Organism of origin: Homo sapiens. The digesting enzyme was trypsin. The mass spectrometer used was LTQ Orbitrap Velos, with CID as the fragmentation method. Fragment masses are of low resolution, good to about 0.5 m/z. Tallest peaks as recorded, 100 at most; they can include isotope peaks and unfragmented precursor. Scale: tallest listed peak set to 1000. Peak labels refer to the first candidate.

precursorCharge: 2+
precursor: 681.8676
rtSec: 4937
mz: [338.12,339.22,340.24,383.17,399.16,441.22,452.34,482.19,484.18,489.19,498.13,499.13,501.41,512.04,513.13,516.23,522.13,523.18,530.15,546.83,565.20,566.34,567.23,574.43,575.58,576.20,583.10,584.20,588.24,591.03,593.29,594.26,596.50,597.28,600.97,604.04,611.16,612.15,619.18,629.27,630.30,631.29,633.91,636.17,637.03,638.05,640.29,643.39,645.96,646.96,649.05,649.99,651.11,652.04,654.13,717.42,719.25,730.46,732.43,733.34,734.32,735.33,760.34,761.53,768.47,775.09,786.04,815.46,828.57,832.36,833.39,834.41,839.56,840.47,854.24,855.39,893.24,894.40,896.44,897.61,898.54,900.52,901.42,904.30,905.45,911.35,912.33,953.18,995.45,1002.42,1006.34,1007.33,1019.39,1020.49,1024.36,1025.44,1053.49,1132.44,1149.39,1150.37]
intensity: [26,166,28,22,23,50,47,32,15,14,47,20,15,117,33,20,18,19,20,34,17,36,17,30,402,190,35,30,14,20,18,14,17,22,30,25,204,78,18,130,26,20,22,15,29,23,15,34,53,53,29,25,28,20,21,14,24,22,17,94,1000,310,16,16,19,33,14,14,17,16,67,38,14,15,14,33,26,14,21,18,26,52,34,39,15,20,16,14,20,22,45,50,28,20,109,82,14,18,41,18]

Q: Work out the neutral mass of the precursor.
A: First m/z − 1.00728, then × 2: 1361.721 Da.

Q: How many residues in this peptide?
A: 13 residues long.

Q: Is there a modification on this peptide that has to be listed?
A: Yes, list a heavy SILAC label on R13.

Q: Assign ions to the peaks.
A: 339.22 y3 +PGR(+10.01), 452.34 y4 +I, 734.32 y7 +PNA, 833.39 y8 +V, 904.30 y9 +A, 1019.39 y10 +D, 629.27 b6, 1024.36 b10, 1002.42 y10-NH3, 441.22 b4-H2O, 512.04 b5-H2O, 611.16 b6-H2O, 1006.34 b10-H2O, 1007.33 b10-NH3, 513.13 b5-H2O iso1, 612.15 b6-H2O iso1, 630.30 b6 iso1, 735.33 y7 iso1, 834.41 y8 iso1, 905.45 y9 iso1, 1020.49 y10 iso1, 1025.44 b10 iso1

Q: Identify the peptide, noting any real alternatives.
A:
1. ETIDAVPNAIPGR(+10.01) | very high, 99%

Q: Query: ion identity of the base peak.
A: m/z 734.32 is y7: the last 7 residues (PNAIPGR), charge 1+.